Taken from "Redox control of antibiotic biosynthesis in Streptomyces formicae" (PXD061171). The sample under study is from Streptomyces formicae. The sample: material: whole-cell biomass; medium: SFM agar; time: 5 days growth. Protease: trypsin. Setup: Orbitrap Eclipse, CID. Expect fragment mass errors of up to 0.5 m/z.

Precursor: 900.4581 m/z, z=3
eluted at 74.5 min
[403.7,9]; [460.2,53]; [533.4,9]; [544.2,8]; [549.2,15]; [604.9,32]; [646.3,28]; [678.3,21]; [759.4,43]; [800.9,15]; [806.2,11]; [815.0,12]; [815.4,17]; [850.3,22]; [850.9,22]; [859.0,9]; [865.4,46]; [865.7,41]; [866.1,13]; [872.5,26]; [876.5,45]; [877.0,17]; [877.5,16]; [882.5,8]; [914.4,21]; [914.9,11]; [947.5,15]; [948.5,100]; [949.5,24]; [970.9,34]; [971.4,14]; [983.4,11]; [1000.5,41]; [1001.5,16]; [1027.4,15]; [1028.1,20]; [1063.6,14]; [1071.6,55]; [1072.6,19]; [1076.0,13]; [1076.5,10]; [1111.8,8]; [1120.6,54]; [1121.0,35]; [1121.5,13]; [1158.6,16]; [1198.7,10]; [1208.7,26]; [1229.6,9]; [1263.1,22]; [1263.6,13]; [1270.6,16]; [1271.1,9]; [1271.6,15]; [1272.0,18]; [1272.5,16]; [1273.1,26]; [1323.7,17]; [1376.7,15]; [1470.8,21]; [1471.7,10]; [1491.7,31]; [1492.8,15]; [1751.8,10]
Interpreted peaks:
m/z 403.7: y11+++ or b4++
m/z 460.2: y4
m/z 549.2: b2
m/z 604.9: y11++
m/z 646.3: y6
m/z 678.3: b3
m/z 759.4: y7
m/z 815.0: b12++
m/z 850.9: b13++
m/z 872.5: y8
m/z 876.5: y16++
m/z 914.4: b14++
m/z 947.5: y18++
m/z 948.5: b6
m/z 949.5: b6 isotope
m/z 970.9: b15++
m/z 983.4: y9-NH3
m/z 1000.5: y9
m/z 1001.5: y9 isotope
m/z 1027.4: b16++ or b7-H2O
m/z 1071.6: y10
m/z 1072.6: y10 isotope
m/z 1076.0: y20++
m/z 1111.8: b18-H2O++
m/z 1120.6: b18++
m/z 1158.6: b8
m/z 1198.7: b20++
m/z 1208.7: y11
m/z 1229.6: b9
m/z 1263.1: b21++
m/z 1323.7: y12
m/z 1376.7: b10
m/z 1470.8: y13
m/z 1471.7: y13 isotope
m/z 1491.7: b11
m/z 1492.8: b11 isotope
m/z 1751.8: y16
Sequences that fit:
  (+304.21)-EDEQAAPLAFDHAQILADGVER (0.99)
PTMs: a TMTpro tag on the N-terminus | Calculated mass: 2698.3523 Da | Precursor error: +0.1 ppm | Explained intensity: 67% | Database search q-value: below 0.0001 | Species: Streptomyces formicae | Stretches of unproven order: E1-D2, P7-L8, A17-D18, G19-V20